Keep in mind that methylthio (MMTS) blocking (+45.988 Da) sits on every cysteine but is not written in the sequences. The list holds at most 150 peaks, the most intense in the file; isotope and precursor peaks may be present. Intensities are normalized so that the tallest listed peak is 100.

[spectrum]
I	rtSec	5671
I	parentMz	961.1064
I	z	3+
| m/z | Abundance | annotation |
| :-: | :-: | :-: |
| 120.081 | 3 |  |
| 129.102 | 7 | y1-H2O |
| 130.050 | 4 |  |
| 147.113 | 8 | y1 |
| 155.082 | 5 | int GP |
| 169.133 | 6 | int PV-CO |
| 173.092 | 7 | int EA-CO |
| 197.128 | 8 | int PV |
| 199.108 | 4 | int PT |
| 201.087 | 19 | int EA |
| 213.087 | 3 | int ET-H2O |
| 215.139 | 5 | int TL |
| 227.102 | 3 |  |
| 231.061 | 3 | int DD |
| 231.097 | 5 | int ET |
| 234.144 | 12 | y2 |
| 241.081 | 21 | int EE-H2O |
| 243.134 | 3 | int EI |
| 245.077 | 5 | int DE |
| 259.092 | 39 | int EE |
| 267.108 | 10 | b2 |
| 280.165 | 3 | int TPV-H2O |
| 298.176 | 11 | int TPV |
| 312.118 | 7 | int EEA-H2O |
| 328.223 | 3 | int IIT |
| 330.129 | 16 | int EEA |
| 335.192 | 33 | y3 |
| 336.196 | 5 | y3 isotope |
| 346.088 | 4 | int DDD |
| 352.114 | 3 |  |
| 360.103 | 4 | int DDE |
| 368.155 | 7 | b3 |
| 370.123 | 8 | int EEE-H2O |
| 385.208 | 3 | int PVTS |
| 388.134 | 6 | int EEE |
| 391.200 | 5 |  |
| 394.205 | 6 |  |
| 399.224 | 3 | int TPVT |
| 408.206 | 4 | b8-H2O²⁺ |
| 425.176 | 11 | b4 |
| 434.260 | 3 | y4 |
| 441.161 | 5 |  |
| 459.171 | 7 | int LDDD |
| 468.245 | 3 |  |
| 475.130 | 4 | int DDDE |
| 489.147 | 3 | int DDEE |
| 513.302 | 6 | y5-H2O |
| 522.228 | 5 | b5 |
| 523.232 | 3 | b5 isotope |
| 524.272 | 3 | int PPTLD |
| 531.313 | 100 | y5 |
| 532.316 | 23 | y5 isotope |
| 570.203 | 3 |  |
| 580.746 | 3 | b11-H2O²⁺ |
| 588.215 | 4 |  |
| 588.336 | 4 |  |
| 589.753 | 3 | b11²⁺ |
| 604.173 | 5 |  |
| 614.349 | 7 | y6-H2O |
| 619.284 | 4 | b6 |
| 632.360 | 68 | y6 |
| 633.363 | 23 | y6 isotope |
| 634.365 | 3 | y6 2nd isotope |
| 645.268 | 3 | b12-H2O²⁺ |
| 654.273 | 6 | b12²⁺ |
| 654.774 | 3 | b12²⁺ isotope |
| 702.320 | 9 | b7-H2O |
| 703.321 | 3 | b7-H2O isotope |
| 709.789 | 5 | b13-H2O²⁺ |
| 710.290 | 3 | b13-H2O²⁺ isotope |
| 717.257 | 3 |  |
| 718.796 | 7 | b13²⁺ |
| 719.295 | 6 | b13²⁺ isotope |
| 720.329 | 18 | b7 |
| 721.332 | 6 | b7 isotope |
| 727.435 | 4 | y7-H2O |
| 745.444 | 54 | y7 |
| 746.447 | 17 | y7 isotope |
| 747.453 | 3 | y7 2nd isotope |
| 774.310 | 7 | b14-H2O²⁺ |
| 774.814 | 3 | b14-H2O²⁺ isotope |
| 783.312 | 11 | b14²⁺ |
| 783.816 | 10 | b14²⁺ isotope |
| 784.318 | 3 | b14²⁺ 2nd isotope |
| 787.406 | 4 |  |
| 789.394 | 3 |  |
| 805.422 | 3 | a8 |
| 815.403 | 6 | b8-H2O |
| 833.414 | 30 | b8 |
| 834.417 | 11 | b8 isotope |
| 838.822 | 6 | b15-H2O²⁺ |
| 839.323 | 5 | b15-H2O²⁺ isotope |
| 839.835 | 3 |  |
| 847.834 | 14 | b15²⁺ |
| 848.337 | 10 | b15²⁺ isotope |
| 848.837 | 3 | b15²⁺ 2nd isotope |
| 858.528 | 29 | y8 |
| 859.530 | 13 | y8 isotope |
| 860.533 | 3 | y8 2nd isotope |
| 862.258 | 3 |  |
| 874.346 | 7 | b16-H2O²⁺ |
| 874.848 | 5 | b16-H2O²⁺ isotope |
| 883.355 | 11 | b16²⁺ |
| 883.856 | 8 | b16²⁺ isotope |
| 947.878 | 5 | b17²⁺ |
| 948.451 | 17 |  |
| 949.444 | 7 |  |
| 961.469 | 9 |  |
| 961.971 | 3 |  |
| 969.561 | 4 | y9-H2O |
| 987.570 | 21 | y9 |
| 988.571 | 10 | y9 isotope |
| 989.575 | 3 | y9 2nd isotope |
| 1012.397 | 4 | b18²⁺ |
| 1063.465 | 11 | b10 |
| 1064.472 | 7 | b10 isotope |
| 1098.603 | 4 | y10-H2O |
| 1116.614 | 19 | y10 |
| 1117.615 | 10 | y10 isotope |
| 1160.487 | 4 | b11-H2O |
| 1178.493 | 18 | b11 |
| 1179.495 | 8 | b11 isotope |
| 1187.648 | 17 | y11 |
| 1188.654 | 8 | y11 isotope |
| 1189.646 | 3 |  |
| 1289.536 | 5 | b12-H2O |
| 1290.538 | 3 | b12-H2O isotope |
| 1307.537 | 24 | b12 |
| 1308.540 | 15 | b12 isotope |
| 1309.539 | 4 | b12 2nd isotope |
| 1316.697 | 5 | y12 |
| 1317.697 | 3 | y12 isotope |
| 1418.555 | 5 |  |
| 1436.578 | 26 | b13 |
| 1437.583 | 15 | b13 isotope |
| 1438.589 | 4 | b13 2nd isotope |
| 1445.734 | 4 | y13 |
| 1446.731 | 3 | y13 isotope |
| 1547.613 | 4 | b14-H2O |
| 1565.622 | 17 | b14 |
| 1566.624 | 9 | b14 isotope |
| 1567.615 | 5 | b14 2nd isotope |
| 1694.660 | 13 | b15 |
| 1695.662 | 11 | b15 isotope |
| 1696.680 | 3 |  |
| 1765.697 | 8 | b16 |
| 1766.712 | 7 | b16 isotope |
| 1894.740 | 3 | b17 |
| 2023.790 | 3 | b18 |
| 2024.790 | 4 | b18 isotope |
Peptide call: HETGPPTLDDDEEEEAEEIITPVTSK (99%)
Modified residues: none | Calculated monoisotopic mass: 2880.3036 Da | Mass error: -2.2 ppm | Matched intensity: 92% | Order not shown by the fragments: H1-E2

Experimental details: The biological source of the sample is Marchantia polymorpha. The peptides come from proteins digested with trypsin. Data were collected with HCD fragmentation on Orbitrap Exploris 480.